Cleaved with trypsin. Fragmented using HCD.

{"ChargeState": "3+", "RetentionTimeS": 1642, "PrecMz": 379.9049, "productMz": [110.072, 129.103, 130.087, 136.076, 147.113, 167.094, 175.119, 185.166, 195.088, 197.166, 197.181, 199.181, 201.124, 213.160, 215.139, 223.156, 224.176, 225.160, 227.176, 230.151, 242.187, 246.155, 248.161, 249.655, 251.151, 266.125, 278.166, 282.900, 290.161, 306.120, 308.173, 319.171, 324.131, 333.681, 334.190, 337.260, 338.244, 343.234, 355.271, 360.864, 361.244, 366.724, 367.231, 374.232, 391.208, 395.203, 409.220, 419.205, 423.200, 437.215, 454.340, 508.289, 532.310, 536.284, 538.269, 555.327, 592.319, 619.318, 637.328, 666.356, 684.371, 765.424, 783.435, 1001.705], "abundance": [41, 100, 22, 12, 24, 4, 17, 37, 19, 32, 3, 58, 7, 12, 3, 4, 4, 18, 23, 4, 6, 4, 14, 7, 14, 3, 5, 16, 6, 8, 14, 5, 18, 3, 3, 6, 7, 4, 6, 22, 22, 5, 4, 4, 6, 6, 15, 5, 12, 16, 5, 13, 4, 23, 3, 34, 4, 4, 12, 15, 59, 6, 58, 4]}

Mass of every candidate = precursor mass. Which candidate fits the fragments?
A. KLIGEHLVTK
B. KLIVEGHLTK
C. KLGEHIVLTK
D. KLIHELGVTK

The answer is B. How many b and y ions match? 5 for A, 11 for B, 4 for C and 5 for D.

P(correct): 99%
Peak identities:
mz,ion
110.072,Imm-H
129.103,y1-H2O
130.087,y1-NH3
147.113,y1
224.176,b2-H2O
225.160,b2-NH3
230.151,y2-H2O
242.187,b2
248.161,y2
249.655,y4 2+
278.166,y5 2+
306.120,internal EGH-H2O
308.173,internal GHL
324.131,internal EGH
333.681,y6-H2O 2+
337.260,b3-H2O
338.244,b3-NH3
343.234,y3-H2O
355.271,b3
361.244,y3
374.232,p-NH3 3+
409.220,internal GHLT
423.200,internal VEGH
437.215,internal EGHL
454.340,b4
555.327,y5
666.356,y6-H2O
684.371,y6
765.424,y7-H2O
783.435,y7